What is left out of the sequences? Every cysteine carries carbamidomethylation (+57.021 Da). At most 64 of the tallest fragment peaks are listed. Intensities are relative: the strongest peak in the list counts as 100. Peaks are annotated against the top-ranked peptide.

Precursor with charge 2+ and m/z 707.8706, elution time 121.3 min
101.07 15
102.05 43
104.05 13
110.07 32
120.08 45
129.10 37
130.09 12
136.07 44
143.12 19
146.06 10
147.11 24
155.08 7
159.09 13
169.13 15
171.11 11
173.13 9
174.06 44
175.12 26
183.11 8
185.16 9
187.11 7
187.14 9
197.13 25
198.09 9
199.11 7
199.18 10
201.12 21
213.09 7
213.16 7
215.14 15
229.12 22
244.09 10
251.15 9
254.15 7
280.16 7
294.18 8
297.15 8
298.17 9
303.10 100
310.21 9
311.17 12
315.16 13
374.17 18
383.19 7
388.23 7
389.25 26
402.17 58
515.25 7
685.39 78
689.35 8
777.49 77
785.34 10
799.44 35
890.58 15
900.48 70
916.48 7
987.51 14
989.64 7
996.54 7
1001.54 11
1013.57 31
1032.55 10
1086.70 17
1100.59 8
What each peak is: {"175.12": "y1", "388.23": "y3", "685.39": "y6", "799.44": "y7", "900.48": "y8", "1013.57": "y9", "174.06": "b1", "303.10": "b2", "402.17": "b3", "515.25": "b4", "996.54": "y9-NH3", "146.06": "a1", "374.17": "a3", "280.16": "internal PTV-H2O", "297.15": "internal TVN-H2O", "298.17": "internal PTV", "315.16": "internal TVN", "102.05": "imm E", "104.05": "imm M"}
Candidates:
  [Acetyl]-MEVITNPTVNVR 99%
Molecular formula: C60H103N17O20S
Mass error: -1.4 ppm
Bond coverage: 8 of 11
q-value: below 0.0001
Source protein: Tubulin folding cofactor B (TBCB, A0A671VWR8)
Species: Sparus aurata
Precursor neutral mass: 1413.727 Da

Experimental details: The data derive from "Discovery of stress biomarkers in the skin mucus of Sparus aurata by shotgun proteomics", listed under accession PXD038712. Source species: Sparus aurata. Conditions of this sample: material: skin mucus; treatment: hypoxia. The protein sample was treated with trypsin for digestion. Mass spectrometer: Q Exactive.